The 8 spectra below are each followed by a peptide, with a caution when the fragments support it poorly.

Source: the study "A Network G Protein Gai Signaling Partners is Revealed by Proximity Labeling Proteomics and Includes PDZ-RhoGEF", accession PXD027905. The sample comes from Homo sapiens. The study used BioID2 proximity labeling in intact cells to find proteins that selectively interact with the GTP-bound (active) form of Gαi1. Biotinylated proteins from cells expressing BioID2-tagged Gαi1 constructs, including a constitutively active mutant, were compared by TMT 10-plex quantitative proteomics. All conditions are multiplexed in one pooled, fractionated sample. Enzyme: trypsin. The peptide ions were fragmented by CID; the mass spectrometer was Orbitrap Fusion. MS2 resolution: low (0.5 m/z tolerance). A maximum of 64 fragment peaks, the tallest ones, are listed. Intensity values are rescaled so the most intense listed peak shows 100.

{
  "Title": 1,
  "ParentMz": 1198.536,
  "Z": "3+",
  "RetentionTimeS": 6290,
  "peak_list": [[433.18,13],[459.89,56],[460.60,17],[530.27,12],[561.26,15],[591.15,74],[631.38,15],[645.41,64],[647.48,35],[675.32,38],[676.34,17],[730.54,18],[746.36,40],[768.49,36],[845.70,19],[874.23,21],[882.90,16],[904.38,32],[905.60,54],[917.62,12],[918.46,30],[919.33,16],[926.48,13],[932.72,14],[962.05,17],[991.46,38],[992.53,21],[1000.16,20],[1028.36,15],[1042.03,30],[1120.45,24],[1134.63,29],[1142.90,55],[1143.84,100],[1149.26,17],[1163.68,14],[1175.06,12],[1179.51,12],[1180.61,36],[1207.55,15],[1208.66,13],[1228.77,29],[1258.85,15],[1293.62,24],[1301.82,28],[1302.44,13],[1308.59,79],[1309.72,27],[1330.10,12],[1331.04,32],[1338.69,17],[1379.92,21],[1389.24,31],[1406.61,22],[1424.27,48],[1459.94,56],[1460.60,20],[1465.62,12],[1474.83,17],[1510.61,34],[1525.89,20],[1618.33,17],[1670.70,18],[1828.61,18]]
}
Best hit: [TMT6plex]-RGSDASDFDLLETQSAC[Carbamidomethyl]SDTSESSAAGGQGNSR selected as M+1
How sure: firm, 99%
Competing matches: none
Matched peaks:
y14 1308.59
b9 2+ 591.15
b4 645.41
b7 2+ 459.89
b26 2+ 1459.94
b19 2+ 1142.90
b25 2+ 1424.27
y8 746.36
y7 675.32
y11 991.46
b9 1180.61
b12 2+ 768.49
b10 2+ 647.48
y16 1510.61
y10 904.38
b17 2+ 1042.03
b7 918.46
b22 2+ 1301.82
y14 M+1 1309.72
y12 1120.45
b10 1293.62
b11 or y15-NH3 1406.61
y11 M+1 992.53
y17 1670.70
y19 1828.61
b16 2+ 962.05
y7 M+1 676.34
y29 2+ 1474.83
b14 2+ 882.90
b7 M+1 919.33
y13 1207.55
y5 561.26
y4 433.18
b15 2+ 926.48
y13 M+1 1208.66
b3 530.27
y29-H2O 2+ 1465.62

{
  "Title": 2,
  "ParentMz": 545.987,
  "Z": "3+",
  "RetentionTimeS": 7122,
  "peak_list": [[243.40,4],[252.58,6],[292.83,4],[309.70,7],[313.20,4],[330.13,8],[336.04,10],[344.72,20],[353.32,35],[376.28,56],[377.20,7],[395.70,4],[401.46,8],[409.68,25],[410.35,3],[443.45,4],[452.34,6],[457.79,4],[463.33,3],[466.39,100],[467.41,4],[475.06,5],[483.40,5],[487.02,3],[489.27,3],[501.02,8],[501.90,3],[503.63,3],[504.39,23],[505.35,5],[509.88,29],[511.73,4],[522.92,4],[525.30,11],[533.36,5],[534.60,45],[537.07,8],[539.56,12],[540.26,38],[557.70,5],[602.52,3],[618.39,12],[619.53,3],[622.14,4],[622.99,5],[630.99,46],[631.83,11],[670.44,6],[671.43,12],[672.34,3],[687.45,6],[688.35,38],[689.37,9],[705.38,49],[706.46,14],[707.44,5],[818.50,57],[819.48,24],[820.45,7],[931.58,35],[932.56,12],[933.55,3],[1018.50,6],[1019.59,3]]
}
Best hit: [TMT6plex]-VLN[Deamidated]NFISNQK[TMT6plex]
How sure: tentative, 55%
Competing matches: [TMT6plex]-VLNN[Deamidated]FISNQK[TMT6plex] [speculative, 10%]
Matched peaks for the first candidate:
b6 2+ 466.39
y5 or b5 818.50
y1 376.28
y4 705.38
b9 2+ 630.99
y4-NH3 688.35
b6 931.58
y4 2+ 353.32
b7 2+ 509.88
y5 2+ or b5 2+ 409.68
y2 504.39
y4 M+1 706.46
b4 671.43
y3 618.39
b6 M+1 932.56
y4-NH3 M+1 689.37
b7-H2O 2+ 501.02
y1 M+1 377.20
y3 2+ 309.70
y4-H2O 687.45
b7 1018.50
y2 M+1 505.35
y6 2+ 483.40
b4 M+1 672.34
b7 M+1 1019.59
y3 M+1 619.53

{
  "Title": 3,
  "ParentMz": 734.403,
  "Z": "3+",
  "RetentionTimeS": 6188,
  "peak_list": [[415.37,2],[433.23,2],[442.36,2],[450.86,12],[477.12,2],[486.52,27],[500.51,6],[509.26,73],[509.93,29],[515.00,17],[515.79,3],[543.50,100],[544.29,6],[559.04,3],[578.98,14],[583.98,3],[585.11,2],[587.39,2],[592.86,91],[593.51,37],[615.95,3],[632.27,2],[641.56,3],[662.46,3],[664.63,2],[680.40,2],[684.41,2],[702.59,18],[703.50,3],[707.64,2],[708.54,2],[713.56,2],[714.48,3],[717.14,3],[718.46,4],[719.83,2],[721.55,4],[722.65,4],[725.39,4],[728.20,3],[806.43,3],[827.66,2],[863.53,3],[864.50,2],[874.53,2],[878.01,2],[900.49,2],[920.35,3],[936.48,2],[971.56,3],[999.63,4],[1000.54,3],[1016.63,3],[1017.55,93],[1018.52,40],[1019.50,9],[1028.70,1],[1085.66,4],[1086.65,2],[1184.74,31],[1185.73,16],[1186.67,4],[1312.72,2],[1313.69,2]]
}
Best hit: [TMT6plex]-TSIVQAAAGGVPGGGSNN[Deamidated]GK[TMT6plex]
How sure: fair, 80%
Competing matches: [TMT6plex]-TSIVQAAAGGVPGGGSN[Deamidated]NGK[TMT6plex] [speculative, 20%]
Matched peaks for the first candidate:
b10 2+ 543.50
y9 1017.55
b11 2+ 592.86
y9 2+ 509.26
y9 M+1 1018.52
b11 1184.74
b8 2+ 486.52
b9 2+ 515.00
b11 M+1 1185.73
b7 2+ 450.86
y9-H2O 999.63
y15 2+ 722.65
b10 1085.66
y12 2+ 615.95
y4 662.46
y10 2+ 559.04
b12 2+ 641.56
y6 806.43
y8 920.35
y7 863.53
b8 971.56
y2 433.23
b10 M+1 1086.65
b7 900.49
y7 M+1 864.50

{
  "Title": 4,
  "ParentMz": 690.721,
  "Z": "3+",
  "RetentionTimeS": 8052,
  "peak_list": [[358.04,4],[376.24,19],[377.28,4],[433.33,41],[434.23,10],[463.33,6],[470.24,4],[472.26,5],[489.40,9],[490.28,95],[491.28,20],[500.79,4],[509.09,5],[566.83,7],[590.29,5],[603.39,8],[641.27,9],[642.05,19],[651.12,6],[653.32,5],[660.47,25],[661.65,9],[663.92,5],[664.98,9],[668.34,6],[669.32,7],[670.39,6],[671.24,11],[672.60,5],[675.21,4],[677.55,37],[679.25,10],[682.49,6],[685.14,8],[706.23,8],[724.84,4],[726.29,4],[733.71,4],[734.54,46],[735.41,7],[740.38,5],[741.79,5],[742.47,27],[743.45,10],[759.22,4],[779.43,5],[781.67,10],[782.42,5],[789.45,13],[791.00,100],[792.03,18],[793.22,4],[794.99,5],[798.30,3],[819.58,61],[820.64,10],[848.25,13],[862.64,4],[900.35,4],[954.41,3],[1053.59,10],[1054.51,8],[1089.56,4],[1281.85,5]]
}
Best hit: [TMT6plex]-VNVEAPDVN[Deamidated]LEGLGGK[TMT6plex]
How sure: good, 90%
Competing matches: none
Matched peaks:
b13 2+ 791.00
y3 490.28
b14 2+ 819.58
b12 2+ 734.54
y2 433.33
b5 742.47
y5 660.47
y3 M+1 491.28
y1 376.24
b15 2+ 848.25
y6 789.45
b4 671.24
b8 1053.59
b5 M+1 743.45
y2 M+1 434.23
y11 2+ 664.98
y5 M+1 661.65
b10 2+ 641.27
b11 2+ 706.23
b8 M+1 1054.51
y4 603.39
y3-H2O 472.26
b4-H2O 653.32
y1 M+1 377.28
b7 954.41

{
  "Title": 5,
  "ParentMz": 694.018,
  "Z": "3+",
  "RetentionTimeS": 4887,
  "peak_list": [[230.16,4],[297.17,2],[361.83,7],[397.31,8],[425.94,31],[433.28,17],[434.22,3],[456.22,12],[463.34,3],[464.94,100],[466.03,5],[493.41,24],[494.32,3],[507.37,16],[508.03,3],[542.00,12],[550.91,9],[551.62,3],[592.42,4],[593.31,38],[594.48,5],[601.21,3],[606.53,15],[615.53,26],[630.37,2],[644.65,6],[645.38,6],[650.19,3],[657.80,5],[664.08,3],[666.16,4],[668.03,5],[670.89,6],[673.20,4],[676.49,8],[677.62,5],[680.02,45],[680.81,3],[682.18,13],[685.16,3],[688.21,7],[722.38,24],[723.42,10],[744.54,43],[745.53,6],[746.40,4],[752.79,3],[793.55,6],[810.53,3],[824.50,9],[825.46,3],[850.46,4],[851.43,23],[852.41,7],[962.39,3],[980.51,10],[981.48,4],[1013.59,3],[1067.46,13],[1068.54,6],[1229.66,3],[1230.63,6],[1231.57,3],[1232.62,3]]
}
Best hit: [TMT6plex]-IIHEAGYSEEE[Carbamidomethyl]C[Carbamidomethyl]K[TMT6plex]
How sure: tentative, 60%
Competing matches: [TMT6plex]-IIHEAGYSEE[Carbamidomethyl]EC[Carbamidomethyl]K[TMT6plex] [speculative, 15%]
Matched peaks for the first candidate:
y9 2+ or b10 2+ 680.02
y10 2+ 744.54
b3 593.31
b6 2+ 425.94
b9 2+ 615.53
y3 or b4 722.38
y4 851.43
b7 2+ 507.37
b9-H2O 2+ 606.53
y6 1067.46
b2 456.22
b8-H2O 2+ 542.00
y5 980.51
b8 2+ 550.91
b5 2+ 397.31
y4 M+1 852.41
y6 M+1 1068.54
y7 1230.63
b5 793.55
b3 M+1 594.48
y5 M+1 981.48
b6 850.46
y5-H2O 962.39
b9 1229.66
y7 M+1 1231.57
b7 1013.59
b3 2+ 297.17

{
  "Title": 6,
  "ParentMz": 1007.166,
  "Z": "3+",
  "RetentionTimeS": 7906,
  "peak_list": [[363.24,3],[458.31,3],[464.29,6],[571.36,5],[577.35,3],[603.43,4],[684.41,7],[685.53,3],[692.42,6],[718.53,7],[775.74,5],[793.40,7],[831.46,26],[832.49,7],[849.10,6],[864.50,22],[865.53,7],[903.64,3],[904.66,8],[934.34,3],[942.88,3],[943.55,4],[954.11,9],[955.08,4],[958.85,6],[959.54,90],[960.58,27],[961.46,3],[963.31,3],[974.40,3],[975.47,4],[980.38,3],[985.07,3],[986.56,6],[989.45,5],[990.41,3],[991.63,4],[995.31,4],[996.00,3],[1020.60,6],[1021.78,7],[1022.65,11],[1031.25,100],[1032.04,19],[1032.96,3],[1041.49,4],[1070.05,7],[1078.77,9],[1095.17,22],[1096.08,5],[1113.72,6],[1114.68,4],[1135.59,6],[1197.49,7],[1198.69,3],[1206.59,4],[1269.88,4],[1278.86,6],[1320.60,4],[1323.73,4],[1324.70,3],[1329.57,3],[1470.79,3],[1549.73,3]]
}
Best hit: [TMT6plex]-SGTQDIQPGPLFNN[Deamidated]NADGVATDITSTR
How sure: tentative, 50%
Competing matches: [TMT6plex]-SGTQDIQPGPLFN[Deamidated]NNADGVATDITSTR [tentative, 40%]; [TMT6plex]-SGTQDIQPGPLFNNN[Deamidated]ADGVATDITSTR [speculative, 10%]
Matched peaks for the first candidate:
y20 2+ 1031.25
b7 959.54
b7 M+1 960.58
b6 831.46
y8 864.50
y21 2+ 1095.17
b19 2+ 1078.77
y18 2+ 954.11
y8 M+1 865.53
y7 793.40
b6 M+1 832.49
y16 2+ 849.10
y11 1135.59
y6 692.42
b9 1113.72
y10 1020.60
y4 464.29
b23 2+ 1278.86
y13 1320.60
b9 M+1 1114.68
y12 1206.59
b4 603.43
y3 363.24
b12 1470.79
y15 1549.73
y5 577.35

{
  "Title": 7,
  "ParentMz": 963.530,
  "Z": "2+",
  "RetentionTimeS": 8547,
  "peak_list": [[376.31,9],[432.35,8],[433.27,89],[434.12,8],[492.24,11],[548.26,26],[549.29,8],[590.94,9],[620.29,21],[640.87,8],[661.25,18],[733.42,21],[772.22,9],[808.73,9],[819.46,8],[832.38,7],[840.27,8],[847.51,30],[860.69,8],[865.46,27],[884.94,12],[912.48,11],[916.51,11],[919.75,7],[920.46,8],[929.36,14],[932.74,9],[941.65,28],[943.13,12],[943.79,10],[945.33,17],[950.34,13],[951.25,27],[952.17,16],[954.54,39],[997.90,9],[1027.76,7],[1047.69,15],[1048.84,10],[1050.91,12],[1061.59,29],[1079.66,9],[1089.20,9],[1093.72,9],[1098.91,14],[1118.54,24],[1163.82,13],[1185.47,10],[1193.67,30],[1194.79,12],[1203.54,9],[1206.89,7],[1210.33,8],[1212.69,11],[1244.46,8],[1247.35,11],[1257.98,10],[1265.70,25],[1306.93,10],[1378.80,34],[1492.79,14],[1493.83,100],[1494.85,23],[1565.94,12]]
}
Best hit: [TMT6plex]-MMQINLTGFLN[Deamidated]GK[TMT6plex]
How sure: firm, 99%
Competing matches: none
Matched peaks:
b11 1493.83
y2 433.27
precursor-H2O 2+ 954.54
b10 1378.80
b5 847.51
y9 1193.67
b7 1061.59
y6 865.46
y3 548.26
b9 1265.70
b8 1118.54
b11 M+1 1494.85
b3 620.29
b4 733.42
y12 1565.94
y9 M+1 1194.79
b2 492.24
y8 1079.66
y1 376.31
y3 M+1 549.29
y2 M+1 434.12
a5 819.46

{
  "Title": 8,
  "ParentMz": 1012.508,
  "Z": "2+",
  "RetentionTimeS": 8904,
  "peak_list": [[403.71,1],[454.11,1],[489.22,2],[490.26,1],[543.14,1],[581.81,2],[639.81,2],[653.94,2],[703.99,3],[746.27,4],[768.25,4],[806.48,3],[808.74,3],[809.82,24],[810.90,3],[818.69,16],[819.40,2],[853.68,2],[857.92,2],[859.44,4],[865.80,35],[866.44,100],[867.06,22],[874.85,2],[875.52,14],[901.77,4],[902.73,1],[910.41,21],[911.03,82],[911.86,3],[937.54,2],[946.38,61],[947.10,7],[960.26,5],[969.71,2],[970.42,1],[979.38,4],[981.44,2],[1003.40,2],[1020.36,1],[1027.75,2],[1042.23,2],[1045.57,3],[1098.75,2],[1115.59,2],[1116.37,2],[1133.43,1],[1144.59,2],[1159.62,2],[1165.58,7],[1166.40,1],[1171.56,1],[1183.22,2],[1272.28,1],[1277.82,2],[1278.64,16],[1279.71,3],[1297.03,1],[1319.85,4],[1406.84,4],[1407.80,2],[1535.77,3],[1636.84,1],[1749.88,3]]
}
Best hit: [TMT6plex]-VC[Carbamidomethyl]NYVNWIQQ[Deamidated]TIAAN
How sure: tentative, 50%
Competing matches: [TMT6plex]-VC[Carbamidomethyl]NYVNWIQ[Deamidated]QTIAAN [speculative, 30%]
Matched peaks for the first candidate:
b8 1278.64
b7 1165.58
b6 979.38
y7 746.27
b9 1406.84
y8 859.44
y9 1045.57
b8 M+1 1279.71
b12 1749.88
y10 1159.62
b9 M+1 1407.80
b7 M+1 1166.40
b11 1636.84